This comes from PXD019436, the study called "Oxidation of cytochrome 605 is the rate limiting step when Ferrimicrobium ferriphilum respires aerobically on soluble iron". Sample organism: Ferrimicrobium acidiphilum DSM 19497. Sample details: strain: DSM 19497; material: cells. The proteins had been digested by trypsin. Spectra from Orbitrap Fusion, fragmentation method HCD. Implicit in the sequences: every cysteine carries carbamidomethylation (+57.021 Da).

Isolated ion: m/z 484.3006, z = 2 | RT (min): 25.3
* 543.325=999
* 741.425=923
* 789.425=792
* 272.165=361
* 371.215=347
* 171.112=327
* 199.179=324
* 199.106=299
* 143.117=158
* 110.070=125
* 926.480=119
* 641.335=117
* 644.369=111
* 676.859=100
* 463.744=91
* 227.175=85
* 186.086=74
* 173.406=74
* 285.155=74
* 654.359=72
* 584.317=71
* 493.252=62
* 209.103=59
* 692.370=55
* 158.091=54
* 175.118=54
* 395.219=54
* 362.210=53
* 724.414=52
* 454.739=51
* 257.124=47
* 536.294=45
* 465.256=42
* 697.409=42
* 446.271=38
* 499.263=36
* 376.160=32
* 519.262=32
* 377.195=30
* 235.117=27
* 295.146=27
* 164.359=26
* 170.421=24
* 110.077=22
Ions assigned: y1 +R (175.118), y4 +ATV (446.271), y5 +P (543.325), y5++ (272.165), y6 +T (644.369), y7 +P (741.425), y7++ (371.215), b2 +LL (227.175), y1-NH3 (158.091), y7-H2O++ (362.210), a2 (199.179), internal PT-CO (171.112), internal PT (199.106)
Plausible peptides:
#1 LLPTPATVR: very high
Mods: none | Formula: C44H78N12O12 | Mass error: +0.4 ppm | Matched intensity: 60% | Backbone bonds with an ion: 5 of 8 | Source protein: GDP-mannose-dependent alpha-(1-6)-phosphatidylinositol monomannoside mannosyltransferase (pimB1, A0A0D8FXN8) | Observed mass: 966.587 Da | Order not shown by the fragments: A6-V8